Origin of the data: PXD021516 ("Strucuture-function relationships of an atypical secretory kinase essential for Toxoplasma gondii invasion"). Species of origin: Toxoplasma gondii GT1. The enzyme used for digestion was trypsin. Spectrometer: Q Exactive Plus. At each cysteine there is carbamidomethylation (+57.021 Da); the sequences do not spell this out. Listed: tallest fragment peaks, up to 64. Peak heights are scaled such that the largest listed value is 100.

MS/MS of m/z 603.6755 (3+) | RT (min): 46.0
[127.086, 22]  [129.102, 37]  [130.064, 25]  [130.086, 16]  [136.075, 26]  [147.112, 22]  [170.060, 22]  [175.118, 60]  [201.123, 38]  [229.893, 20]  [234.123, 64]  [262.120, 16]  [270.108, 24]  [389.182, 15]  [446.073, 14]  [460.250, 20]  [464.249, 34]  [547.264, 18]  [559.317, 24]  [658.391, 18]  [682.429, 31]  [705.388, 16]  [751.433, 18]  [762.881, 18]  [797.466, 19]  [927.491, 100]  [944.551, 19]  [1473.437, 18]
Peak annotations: 175.118 is y1, 270.108 is int(PGD), 460.250 is y4, 464.249 is y9++, 559.317 is y5, 658.391 is y6, 751.433 is b7-H2O, 927.491 is y9
Proposed peptide: EKGVELIIPGDVVVADR [0.90]
Modifications: none
Mass error: +0.2 ppm
Explained intensity: 39%
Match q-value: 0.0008
Source protein: Phosphoglycerate kinase (TGGT1_222020, S7UL61)
Residues: 448-464
Protein's organism: Toxoplasma gondii
Neutral mass: 1808.005 Da
Stretches of unproven order: E1-I8, P9-D11, V14-D16